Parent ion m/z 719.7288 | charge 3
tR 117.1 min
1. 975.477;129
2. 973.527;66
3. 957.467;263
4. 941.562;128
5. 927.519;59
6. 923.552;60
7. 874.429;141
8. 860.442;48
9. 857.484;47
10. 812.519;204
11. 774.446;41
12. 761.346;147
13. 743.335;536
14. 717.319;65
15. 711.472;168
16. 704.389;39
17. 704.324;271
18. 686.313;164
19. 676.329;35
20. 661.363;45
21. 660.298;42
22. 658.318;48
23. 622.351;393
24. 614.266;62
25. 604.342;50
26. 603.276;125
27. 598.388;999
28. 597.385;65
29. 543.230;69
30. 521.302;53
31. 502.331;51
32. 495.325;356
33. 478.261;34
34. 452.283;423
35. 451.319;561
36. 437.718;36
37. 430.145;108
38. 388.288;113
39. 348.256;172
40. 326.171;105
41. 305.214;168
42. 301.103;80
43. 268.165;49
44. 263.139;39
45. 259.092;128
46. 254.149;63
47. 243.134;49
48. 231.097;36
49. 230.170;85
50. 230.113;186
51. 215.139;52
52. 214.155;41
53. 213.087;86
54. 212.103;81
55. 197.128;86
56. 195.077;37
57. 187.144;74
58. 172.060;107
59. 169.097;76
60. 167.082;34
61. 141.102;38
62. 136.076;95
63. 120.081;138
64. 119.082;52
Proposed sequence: (+304.21)-FC(+47.98)TGLTQIETLFK(+304.21)
Probability: 90%
Alternative assignments: none
Formula: C85[13C]14H159N17[15N]4O29S | Calculated monoisotopic mass: 2156.1684 Da | Precursor error: -1.8 ppm | Explained intensity: 63% | Bonds covered: 11 of 12 | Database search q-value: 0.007 | Protein's organism: Rattus norvegicus | Measured neutral mass: 2156.165 Da | Stretches of unproven order: Q7-I8
Identified fragments: {"imm. F": 120.081, "internal-LT-CO": 187.144, "internal-LT-H2O": 197.128, "internal-TQ-H2O": 212.103, "internal-ET-H2O": 213.087, "internal-LT": 215.139, "internal-TQ": 230.113, "internal-ET": 231.097, "internal-IE": 243.134, "tag ion": 305.214, "y1": 451.319, "b1": 452.283, "y2": 598.388, "b2": 603.276, "a3": 676.329, "b3-H2O": 686.313, "b3": 704.324, "y3": 711.472, "b4-H2O": 743.335, "b4": 761.346, "y4": 812.519, "b5": 874.429, "y5-H2O": 923.552, "y5": 941.562, "b6-H2O": 957.467, "b6": 975.477}

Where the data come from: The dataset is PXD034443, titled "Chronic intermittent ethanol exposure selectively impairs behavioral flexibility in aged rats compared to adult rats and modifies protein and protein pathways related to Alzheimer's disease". The sample material stems from Rattus norvegicus. The sample: material: hippocampus; time: aged (70 weeks old at start); extract: phosphopeptide enrichment; tmt mix: ethanol gavage and water gavage rats; fraction: 5. Enzyme used for proteolysis: trypsin. Mass spectrometer used: Q Exactive HF.